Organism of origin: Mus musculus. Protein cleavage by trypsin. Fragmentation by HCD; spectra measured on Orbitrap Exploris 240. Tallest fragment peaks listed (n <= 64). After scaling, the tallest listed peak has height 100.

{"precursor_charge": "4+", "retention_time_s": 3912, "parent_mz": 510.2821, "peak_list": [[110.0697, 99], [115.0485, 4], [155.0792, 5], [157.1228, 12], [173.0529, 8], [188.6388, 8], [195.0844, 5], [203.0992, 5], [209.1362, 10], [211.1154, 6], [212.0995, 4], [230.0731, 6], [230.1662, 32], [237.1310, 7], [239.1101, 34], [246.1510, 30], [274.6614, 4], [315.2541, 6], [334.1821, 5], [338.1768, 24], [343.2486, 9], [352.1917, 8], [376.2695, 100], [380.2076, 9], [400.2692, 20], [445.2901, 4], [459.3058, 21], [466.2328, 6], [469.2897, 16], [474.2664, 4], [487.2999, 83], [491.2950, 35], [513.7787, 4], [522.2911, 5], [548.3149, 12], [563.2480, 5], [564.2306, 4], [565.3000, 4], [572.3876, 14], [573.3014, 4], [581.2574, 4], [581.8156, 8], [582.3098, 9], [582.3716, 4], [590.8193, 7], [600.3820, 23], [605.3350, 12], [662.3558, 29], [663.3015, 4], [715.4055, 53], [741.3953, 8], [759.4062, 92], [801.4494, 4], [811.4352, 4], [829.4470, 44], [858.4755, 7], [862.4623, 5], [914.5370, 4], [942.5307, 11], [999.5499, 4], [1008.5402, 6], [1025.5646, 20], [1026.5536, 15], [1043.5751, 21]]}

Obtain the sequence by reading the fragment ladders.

With a charge of 4+, the precursor at m/z 510.2821 amounts to 2037.099 Da as a neutral molecule.

The y series goes from the C-terminus, and its starting value is water plus a proton (19.018):
y1 376.2695: +357.2517 = K(+229.16)
y2 491.2950: +115.0255 = tentatively D
y3 548.3149: +57.0199 = G
y4 605.3350: +57.0201 = G
y5 662.3558: +57.0208 = G
y6 759.4062: +97.0504 = P
y7 858.4755: +99.0693 = V
Delta mass, final y ion to intact peptide (MH+): 1179.63 = a gap of unknown composition

b series read N-terminus first; origin at a proton (1.007):
b1 343.2486: +342.2413 = L/I with the terminal +229.16
b2 400.2692: +57.0206 = G
b3 487.2999: +87.0307 = S
b4 600.3820: +113.0821 = L/I
b5 715.4055: +115.0235 = D
b6 829.4470: +114.0415 = N
b7 942.5307: +113.0837 = L/I
b8 1043.5751: +101.0444 = T

From b 1043.5751, y 858.4755 and the neutral mass: 137.06 = H

These singly charged ions give only part of the sequence: (tmt)-LGSLDNLTHVPGGG{115.0255}K(tmt). L stands for leucine or isoleucine, which have the same mass.

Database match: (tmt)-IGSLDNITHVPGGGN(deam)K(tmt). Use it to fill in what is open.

Gap 115.0255 -> N(deam) (115.027)
Calculated mass 2037.126 Da; observed 2037.099 Da.

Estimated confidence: confident, 99%
Peak assignments: 110.0697 immonium H, 115.0485 int GG, 155.0792 int PG, 173.0529 int GN(deam), 188.6388 y1^2, 209.1362 int HV-CO, 211.1154 int TH-CO, 212.0995 int PGG, 230.0731 int DN, 230.1662 cleaved tag, 237.1310 int HV, 239.1101 int TH, 246.1510 y2^2, 274.6614 y3^2, 315.2541 a1, 334.1821 int HVP, 338.1768 int THV, 343.2486 b1, 352.1917 int ITH, 376.2695 y1, 380.2076 y6^2, 400.2692 b2, 459.3058 a3, 466.2328 int NITH, 469.2897 b3-H2O, 474.2664 y2-NH3, 487.2999 b3, 491.2950 y2, 548.3149 y3, 572.3876 a4, 581.8156 b9-H2O^2, 582.3098 b9-NH3^2, 582.3716 b4-H2O, 590.8193 b9^2, 600.3820 b4, 605.3350 y4, 662.3558 y5, 715.4055 b5, 759.4062 y6, 801.4494 a6, 811.4352 b6-H2O, 829.4470 b6, 858.4755 y7, 914.5370 a7, 942.5307 b7, 1025.5646 b8-H2O, 1026.5536 b8-NH3, 1043.5751 b8